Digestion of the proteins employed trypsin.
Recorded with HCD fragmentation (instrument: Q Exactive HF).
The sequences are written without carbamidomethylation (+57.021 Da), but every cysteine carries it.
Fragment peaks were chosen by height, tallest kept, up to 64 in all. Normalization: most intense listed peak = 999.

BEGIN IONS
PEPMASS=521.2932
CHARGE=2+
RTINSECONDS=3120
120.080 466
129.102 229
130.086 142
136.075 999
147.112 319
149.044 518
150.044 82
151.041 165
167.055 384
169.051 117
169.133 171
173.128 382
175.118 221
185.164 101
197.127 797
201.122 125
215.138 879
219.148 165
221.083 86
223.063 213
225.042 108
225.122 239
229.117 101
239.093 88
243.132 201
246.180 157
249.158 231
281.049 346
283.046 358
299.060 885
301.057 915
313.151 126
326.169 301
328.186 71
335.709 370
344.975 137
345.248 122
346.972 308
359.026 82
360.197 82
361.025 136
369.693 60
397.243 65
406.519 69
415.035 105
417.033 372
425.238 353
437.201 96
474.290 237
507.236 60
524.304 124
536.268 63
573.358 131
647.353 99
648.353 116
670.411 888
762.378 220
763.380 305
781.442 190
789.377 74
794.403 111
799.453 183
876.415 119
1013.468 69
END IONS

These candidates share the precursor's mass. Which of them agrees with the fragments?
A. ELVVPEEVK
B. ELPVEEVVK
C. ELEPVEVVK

C - ELEPVEVVK.

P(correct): 0.99
Ions assigned: 129.10: y_1-H2O | 130.09: y_1-NH3 | 147.11: y_1 | 215.14: a_2 | 225.12: b_2-H2O | 243.13: b_2 | 246.18: y_2 | 326.17: int. EPV | 328.19: int. VEV | 335.71: y_6(2+) | 345.25: y_3 | 425.24: int. PVEV | 474.29: y_4 | 524.30: int. PVEVV | 573.36: y_5 | 670.41: y_6 | 781.44: y_7-H2O | 799.45: y_7